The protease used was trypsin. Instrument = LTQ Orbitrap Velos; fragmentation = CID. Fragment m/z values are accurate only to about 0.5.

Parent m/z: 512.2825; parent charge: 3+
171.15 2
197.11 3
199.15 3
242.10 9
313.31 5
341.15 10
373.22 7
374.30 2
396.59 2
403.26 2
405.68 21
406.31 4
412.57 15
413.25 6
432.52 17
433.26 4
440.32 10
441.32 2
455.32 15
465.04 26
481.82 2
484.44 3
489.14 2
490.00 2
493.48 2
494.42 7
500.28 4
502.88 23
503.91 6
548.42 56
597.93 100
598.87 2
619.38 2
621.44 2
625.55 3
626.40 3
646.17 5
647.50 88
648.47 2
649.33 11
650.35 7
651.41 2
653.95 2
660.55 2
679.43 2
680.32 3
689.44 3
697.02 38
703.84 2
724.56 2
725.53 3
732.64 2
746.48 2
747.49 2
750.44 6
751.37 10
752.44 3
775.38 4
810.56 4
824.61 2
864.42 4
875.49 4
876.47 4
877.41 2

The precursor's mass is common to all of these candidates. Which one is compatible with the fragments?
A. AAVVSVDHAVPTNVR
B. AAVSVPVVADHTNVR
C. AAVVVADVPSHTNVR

C - AAVVVADVPSHTNVR. Matched b and y ions by option: 7 for A, 8 for B and 15 for C.

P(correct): 0.99
Peak annotations:
* 810.56 = y7
* 405.68 = y7^2
* 548.42 = y10^2
* 597.93 = y11^2
* 647.50 = y12^2
* 697.02 = y13^2
* 465.04 = y13^3
* 242.10 = b3
* 341.15 = b4
* 440.32 = b5
* 725.53 = b8
* 455.32 = y8^2 or b10^2
* 441.32 = b5 isotope